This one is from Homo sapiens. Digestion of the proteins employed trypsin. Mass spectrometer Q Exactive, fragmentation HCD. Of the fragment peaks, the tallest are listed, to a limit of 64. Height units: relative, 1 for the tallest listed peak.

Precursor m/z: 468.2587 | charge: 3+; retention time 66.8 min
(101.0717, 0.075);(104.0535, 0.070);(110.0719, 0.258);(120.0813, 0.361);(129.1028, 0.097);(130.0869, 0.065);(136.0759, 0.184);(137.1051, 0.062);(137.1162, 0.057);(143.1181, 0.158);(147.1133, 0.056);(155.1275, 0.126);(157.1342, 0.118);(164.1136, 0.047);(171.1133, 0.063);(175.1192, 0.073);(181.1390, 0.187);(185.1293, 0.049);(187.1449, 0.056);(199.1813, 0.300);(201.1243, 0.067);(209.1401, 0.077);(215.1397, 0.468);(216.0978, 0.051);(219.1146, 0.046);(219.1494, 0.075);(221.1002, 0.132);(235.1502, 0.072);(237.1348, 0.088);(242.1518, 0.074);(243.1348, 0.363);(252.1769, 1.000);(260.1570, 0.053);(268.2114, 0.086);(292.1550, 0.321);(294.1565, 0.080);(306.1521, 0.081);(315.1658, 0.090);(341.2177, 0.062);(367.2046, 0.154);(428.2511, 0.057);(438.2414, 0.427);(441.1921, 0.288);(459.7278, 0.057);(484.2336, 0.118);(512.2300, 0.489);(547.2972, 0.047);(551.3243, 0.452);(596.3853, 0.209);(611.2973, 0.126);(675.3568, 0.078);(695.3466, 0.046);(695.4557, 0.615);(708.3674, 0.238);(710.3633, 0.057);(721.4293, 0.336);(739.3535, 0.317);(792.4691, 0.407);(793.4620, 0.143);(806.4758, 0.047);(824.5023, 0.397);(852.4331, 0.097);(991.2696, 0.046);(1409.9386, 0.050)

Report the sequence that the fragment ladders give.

A neutral mass of 1401.754 Da follows from the precursor at m/z 468.2587 with charge 3+.

y fragments, read from the C-terminus, starting with one water and one proton (19.018):
y1 181.1390: +162.1212 = R(+6.02)
y2 252.1769: +71.0379 = A
y3 367.2046: +115.0277 = D
y4 438.2414: +71.0368 = A
y5 551.3243: +113.0829 = L/I
y7 721.4293: +170.1050 = a mass that would fit A + V, or G + L/I
y8 792.4691: +71.0398 = A
End of the y ladder to MH+: 610.29 = an unassigned stretch

b series read N-terminus first; origin at a proton (1.007):
b2 237.1348: +236.1275 = a mass that would fit H + V
b3 294.1565: +57.0217 = G
b4 441.1921: +147.0356 = M(+15.99)
b5 512.2300: +71.0379 = A
b6 611.2973: +99.0673 = V
b(n) 739.3535: +128.0562 = a mass that would fit Q, or A + G
b(n) 852.4331: +113.0796 = L/I

Across the two ladders, b 739.3535 to the complement of y 721.4293: 57.01 = G

What the steps support is [236.1275]GM[+15.9949]AVAGLLADAR[+6.0201]; they leave the rest open. Read L as L or I.

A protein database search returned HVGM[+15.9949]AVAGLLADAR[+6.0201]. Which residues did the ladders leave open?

HV weighs 236.127, for the gap of 236.1275.
The whole peptide comes to 1401.749 Da, against 1401.754 measured.

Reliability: 99%
Marked peaks:
| m/z | ion |
|---|---|
| 104.0535 | imm M |
| 110.0719 | imm H |
| 143.1181 | internal-AV-CO |
| 157.1342 | internal-LA-CO |
| 164.1136 | y1-NH3 |
| 171.1133 | internal-AV |
| 181.1390 | y1 |
| 185.1293 | internal-LA |
| 209.1401 | a2 |
| 221.1002 | b4++ |
| 235.1502 | y2-NH3 |
| 237.1348 | b2 |
| 242.1518 | internal-AVA |
| 252.1769 | y2 |
| 294.1565 | b3 |
| 306.1521 | b6++ |
| 341.2177 | internal-VAGL |
| 367.2046 | y3 |
| 438.2414 | y4 |
| 441.1921 | b4 |
| 484.2336 | a5 |
| 512.2300 | b5 |
| 547.2972 | b6-CH4SO |
| 551.3243 | y5 |
| 611.2973 | b6 |
| 675.3568 | b8-CH4SO |
| 721.4293 | y7 |
| 739.3535 | b8 |
| 792.4691 | y8 |
| 852.4331 | b9 |